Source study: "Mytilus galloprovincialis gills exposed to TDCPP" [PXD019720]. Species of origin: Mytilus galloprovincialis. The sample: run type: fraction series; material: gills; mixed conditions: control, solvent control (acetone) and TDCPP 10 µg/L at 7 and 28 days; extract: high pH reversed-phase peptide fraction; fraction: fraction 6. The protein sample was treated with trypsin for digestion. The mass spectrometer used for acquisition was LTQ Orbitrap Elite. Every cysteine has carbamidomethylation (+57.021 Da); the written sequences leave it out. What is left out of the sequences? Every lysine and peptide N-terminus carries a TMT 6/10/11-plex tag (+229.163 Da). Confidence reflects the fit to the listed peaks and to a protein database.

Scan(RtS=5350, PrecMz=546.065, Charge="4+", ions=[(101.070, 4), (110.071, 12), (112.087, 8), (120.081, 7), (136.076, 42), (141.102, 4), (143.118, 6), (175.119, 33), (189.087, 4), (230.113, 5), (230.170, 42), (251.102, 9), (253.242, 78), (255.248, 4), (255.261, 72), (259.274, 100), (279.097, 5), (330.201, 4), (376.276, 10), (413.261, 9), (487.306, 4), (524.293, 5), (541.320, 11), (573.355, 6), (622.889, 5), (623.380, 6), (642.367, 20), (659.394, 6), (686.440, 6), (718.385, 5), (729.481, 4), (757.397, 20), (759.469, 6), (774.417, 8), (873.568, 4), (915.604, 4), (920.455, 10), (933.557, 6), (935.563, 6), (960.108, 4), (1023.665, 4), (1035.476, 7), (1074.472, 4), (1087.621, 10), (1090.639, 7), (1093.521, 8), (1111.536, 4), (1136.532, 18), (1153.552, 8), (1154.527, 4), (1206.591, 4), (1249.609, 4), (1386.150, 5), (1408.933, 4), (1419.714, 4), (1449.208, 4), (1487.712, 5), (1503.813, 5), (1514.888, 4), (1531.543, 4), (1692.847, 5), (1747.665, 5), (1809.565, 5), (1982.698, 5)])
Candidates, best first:
1) SKAGLLTDYDTQVRR (high, 90%)
Molecular formula: C89[13C]8H163N25[15N]2O29; Theoretical neutral mass: 2180.2319 Da; Intensity explained: 36%; Protein match: Mitochondria-eating protein (MGAL_10B062351, A0A8B6E895); Species: Mytilus galloprovincialis; Residues whose order the peaks leave open: S1-L5, T7-D8, T11-R14
What each peak is:
- 175.119: y(1)
- 659.394: y(5)
- 330.201: y(5)++
- 774.417: y(6)
- 1153.552: y(9)
- 915.604: b(5)
- 622.889: b(8)++
- 413.261: y(3)-NH3
- 541.320: y(4)-NH3
- 642.367: y(5)-NH3
- 757.397: y(6)-NH3
- 920.455: y(7)-NH3
- 1035.476: y(8)-NH3
- 1136.532: y(9)-NH3
- 1249.609: y(10)-NH3
- 1419.714: y(12)-NH3
- 101.070: immonium Q
- 112.087: immonium R-NH3
- 136.076: immonium Y
- 230.170: tag ion